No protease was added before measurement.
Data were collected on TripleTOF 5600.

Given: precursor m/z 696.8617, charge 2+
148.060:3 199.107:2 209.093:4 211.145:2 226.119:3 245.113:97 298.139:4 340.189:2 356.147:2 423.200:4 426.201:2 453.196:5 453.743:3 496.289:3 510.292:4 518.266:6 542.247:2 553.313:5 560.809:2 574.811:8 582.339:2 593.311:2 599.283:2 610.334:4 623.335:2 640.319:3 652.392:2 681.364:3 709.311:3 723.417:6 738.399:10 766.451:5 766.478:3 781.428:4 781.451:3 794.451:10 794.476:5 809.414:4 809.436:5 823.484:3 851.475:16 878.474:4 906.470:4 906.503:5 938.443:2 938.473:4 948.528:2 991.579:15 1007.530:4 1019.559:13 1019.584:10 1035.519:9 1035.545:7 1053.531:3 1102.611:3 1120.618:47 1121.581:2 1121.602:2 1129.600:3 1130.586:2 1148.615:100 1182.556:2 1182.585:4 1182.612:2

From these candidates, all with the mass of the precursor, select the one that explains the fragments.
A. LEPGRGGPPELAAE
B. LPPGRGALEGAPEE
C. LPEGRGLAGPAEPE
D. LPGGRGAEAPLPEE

Choice C (LPEGRGLAGPAEPE).

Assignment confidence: very likely
Fragment ions: y1 148.06, y2 245.11, y5 542.25, y11 1053.53, y12 1182.59, y13^2 640.32, b2 211.15, b3 340.19, b5 553.31, b6 610.33, b7 723.42, b8 794.45, b9 851.48, b10 948.53, b11 1019.56, b11^2 510.29, b12 1148.62, b12^2 574.81, b13^2 623.34, y3-H2O 356.15, y11-H2O 1035.52, y11-H2O^2 518.27, b6-NH3 593.31, b12-H2O 1130.59, a6 582.34, a9 823.48, a12 1120.62, internal AGP 226.12, internal PAE 298.14